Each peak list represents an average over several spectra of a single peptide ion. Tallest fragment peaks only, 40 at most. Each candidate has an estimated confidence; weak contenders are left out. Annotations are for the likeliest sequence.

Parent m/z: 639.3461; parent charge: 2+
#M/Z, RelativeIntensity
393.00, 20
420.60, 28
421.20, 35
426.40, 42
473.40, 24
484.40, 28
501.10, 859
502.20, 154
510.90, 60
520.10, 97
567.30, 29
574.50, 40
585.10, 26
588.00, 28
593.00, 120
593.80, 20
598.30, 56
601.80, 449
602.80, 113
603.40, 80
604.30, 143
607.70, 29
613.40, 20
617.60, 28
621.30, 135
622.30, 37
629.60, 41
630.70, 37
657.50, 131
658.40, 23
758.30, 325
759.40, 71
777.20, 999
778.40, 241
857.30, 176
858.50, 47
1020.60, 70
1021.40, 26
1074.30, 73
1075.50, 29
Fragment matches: y5 501.10 | y6 657.50 | y7 758.30 | y8 857.30 | y10++ 567.30 | b4 421.20 | b5 520.10 | b6 621.30 | b7 777.20 | b10 1074.30 | a4 393.00 | b11++ or y11-H2O++ 601.80 | b6 M+1 622.30 | y6 M+1 658.40 | b10 M+1 1075.50
Potential peptides: {"GSLYVTRPSLQG": "99%"}
Modified residues: none | Molecular formula: C56H92N16O18 | Monoisotopic mass: 1276.6776 Da | Intensity explained: 68% | Protein match: Quinone oxidoreductase 1 (qorA, P28304) | Order taken from the database: G1-S2, L3-Y4, P8-L10, Q11-G12

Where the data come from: The biological material was derived from Escherichia coli. Acquired with CID fragmentation. MS2 resolution: low (0.5 m/z tolerance).